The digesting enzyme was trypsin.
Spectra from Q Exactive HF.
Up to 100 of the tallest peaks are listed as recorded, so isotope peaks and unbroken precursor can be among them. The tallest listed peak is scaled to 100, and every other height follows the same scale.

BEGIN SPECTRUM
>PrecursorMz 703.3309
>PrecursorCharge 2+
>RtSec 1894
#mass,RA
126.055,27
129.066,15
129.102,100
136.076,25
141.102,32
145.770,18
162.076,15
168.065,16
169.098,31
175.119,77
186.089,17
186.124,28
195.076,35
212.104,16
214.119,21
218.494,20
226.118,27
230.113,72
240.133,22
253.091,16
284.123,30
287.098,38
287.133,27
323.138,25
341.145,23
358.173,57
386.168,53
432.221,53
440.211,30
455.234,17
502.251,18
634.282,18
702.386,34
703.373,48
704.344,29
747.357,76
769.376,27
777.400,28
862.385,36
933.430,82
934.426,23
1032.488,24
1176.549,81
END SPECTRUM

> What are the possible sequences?
TQGSVADLSDQER
Estimated confidence: 99%

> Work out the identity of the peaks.
ion	m/z
y1	175.119
b2-H2O	212.104
b2	230.113
b3	287.133
y3	432.221
y5	634.282
y6	747.357
y7	862.385
y8	933.430
y8 iso1	934.426
y9	1032.488
y11	1176.549

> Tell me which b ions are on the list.
b2 and b3.